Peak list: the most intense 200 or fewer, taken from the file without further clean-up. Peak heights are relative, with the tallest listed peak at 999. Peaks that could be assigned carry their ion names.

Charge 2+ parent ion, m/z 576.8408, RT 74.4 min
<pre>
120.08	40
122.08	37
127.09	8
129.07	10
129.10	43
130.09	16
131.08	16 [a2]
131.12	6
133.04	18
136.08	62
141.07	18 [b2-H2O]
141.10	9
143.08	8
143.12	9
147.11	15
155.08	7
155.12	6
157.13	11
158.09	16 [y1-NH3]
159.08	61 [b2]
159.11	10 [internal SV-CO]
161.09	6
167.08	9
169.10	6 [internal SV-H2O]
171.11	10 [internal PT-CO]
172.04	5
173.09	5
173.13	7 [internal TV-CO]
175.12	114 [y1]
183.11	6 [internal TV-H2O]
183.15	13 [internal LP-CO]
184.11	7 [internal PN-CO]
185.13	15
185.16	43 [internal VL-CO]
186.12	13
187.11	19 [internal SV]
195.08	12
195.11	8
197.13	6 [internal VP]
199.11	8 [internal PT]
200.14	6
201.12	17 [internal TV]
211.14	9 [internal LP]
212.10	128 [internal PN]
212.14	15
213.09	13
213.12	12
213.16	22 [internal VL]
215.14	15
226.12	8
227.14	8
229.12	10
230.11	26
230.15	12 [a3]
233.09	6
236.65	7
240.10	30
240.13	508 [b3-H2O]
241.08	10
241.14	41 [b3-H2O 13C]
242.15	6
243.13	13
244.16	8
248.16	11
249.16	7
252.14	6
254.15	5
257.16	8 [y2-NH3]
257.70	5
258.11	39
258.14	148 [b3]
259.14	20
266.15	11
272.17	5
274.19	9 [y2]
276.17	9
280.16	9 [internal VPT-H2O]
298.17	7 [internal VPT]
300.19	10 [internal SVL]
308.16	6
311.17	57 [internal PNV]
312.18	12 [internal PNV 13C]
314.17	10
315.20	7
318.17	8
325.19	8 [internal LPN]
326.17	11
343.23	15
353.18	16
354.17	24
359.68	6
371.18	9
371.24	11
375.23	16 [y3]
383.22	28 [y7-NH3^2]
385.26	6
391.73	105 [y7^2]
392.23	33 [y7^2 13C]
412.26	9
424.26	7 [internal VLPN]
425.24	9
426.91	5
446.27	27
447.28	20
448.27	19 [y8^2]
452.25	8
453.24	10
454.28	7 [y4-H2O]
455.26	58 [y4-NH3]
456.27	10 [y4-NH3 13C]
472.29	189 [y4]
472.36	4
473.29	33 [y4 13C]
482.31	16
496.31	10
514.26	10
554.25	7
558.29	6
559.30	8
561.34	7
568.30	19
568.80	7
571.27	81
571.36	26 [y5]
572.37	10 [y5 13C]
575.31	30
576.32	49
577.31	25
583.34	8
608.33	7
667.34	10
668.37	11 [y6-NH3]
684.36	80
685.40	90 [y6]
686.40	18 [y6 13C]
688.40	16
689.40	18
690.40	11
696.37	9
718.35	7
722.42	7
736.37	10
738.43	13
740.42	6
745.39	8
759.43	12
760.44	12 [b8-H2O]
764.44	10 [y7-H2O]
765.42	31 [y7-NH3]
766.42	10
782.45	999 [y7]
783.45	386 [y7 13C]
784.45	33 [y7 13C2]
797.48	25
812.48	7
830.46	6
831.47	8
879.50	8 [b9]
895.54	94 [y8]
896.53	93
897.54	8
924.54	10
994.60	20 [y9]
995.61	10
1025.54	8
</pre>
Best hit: ASVLPNVPTVR
Match probability: 99%
Not ruled out: none in contention
Mods: none
Molecular formula: C51H89N15O15
Precursor error: +0.7 ppm
Backbone bonds with an ion: 9 of 10
Source protein: Extra-cytoplasmic solute receptor protein (bug, Q1LEF5)
Position in protein: 234-244
Precursor neutral mass: 1151.667 Da
Order not shown by the fragments: A1-S2

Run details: Source organism: Cupriavidus metallidurans CH34. Conditions of this sample: medium: Tris-buffered mineral salt medium with sodium gluconate. Digest: trypsin. Fragment spectra were generated by HCD and measured on Orbitrap Exploris 480.